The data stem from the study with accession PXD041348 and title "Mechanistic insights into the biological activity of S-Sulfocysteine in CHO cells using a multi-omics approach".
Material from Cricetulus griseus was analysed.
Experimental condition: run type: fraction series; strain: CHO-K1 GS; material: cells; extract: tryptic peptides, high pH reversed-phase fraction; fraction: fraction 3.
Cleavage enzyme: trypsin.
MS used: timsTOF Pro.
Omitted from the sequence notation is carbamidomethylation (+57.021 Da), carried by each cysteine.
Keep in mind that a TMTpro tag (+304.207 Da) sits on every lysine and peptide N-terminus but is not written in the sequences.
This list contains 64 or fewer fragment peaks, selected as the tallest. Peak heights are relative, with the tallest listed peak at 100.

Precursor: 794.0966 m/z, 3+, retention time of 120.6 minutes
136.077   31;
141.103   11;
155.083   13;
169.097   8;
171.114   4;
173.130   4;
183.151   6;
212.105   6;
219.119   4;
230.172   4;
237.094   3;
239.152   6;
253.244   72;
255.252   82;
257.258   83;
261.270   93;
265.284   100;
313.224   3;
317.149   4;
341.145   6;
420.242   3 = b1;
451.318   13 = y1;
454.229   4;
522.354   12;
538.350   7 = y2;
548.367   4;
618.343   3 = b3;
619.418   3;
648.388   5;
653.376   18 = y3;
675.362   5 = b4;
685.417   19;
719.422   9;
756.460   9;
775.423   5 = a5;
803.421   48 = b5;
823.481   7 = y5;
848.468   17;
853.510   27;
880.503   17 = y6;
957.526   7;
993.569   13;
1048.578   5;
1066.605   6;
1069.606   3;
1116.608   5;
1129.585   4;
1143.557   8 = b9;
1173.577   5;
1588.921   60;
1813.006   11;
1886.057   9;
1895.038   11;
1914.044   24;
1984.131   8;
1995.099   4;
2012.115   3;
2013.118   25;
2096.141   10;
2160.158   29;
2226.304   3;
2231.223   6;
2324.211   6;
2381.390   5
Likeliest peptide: DPTGQPGGELMLGGIDSK
Match confidence: 90%
Runners-up: none close
Formula: C90[13C]14H172N22[15N]4O34S
Precursor mass error: +3.3 ppm
Bonds covered: 10 of 17
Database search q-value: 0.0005
Observed mass: 2379.268 Da